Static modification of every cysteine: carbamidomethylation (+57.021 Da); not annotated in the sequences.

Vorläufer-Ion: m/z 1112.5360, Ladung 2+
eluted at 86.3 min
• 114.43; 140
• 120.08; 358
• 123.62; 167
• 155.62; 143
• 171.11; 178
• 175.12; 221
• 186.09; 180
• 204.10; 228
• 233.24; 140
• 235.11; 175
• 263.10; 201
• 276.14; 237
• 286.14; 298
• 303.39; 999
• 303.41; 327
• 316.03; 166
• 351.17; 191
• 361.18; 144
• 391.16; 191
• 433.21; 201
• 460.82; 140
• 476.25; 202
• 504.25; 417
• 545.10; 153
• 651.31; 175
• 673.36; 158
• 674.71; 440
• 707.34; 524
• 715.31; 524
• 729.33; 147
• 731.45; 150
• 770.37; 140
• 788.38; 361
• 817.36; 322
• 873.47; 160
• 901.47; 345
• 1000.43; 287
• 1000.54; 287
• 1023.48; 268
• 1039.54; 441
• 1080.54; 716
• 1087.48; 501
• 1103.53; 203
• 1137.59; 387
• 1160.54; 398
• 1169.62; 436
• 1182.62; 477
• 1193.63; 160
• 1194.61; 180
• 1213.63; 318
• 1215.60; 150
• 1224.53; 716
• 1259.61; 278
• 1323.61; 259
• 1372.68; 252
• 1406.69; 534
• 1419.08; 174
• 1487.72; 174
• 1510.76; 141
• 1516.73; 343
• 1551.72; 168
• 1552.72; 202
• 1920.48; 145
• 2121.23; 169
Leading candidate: ISGASEKDIVHSGLDYTM[Oxidation]ER (very likely)
Elemental formula: C93H150N26O35S
Calculated mass: 2223.0478 Da
Bonds covered: 8 of 19
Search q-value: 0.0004
Source protein: Glutamate dehydrogenase, mitochondrial (Gdh, P54385)
Protein positions: 502-521
Organism: Drosophila melanogaster
Peak assignments: {"y1": 175.12, "y5": 715.31, "y8": 1000.43, "y9": 1087.48, "y10": 1224.53, "y11": 1323.61, "y13": 1551.72, "b7": 673.36, "b8": 788.38, "b9": 901.47, "b10": 1000.54, "b11": 1137.59, "y5-CH4SO": 651.31, "y9-CH4SO": 1023.48, "y10-CH4SO": 1160.54, "y11-CH4SO": 1259.61, "y13-CH4SO": 1487.72, "b8-H2O": 770.37, "a9": 873.47, "parent-CH4SO²⁺": 1080.54, "parent-H2O²⁺": 1103.53, "GLD internal": 286.14, "y13 M+1": 1552.72}

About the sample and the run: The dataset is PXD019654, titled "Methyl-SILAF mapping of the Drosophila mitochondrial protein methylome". Sample species: Drosophila melanogaster. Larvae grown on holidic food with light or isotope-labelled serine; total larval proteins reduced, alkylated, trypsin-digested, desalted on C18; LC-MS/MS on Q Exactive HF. Protease for the digest: trypsin. Which fragmentation method? HCD.